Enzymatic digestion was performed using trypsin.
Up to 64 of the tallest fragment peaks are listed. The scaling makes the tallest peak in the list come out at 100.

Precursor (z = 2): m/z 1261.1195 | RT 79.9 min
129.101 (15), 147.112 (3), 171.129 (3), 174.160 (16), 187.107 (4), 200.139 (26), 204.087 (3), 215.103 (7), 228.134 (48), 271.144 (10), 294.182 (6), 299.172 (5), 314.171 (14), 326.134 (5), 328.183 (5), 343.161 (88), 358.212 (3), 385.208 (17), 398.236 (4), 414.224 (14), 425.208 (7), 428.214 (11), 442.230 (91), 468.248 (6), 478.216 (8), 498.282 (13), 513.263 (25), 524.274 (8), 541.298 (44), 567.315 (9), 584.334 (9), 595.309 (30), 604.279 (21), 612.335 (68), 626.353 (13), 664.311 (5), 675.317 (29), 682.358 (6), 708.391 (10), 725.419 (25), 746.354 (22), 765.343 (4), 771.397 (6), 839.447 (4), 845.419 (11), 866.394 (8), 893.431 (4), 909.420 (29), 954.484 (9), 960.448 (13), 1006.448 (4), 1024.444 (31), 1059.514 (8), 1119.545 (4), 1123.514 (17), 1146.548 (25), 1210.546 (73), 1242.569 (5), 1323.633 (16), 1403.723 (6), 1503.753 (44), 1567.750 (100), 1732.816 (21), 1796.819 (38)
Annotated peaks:
y1	147.112
y2	294.182
y4	604.279
y5	675.317
y6	746.354
y7	909.420
y8	1024.444
y9	1123.514
y10	1210.546
y11	1323.633
y13	1567.750
y15	1796.819
b2	228.134
b3	343.161
b4	442.230
b5	541.298
b6	612.335
b7	725.419
b9	954.484
y1-H2O	129.101
y6-CH4SO	682.358
y7-CH4SO	845.419
y8-CH4SO	960.448
y9-CH4SO	1059.514
y10-CH4SO	1146.548
y13-CH4SO	1503.753
y15-CH4SO	1732.816
b3-NH3	326.134
b4-NH3	425.208
b5-NH3	524.274
b6-NH3	595.309
b7-NH3	708.391
a2	200.139
int(SV)	187.107
int(DV)	215.103
int(AIN)	299.172
int(DVV)	314.171
int(PFI)	358.212
int(DVVA)	385.208
Likeliest peptide: NIDVVAINDPFISVDYAAYM(ox)FK (confidence 99%)
Molecular formula: C117H173N25O35S
Calculated mass: 2520.2247 Da
Intensity explained: 84%
Cleavages seen: 17 of 21
Precursor neutral mass: 2520.224 Da
Residues whose order the peaks leave open: N1-I2, N8-D9, P10-F11, Y19-M20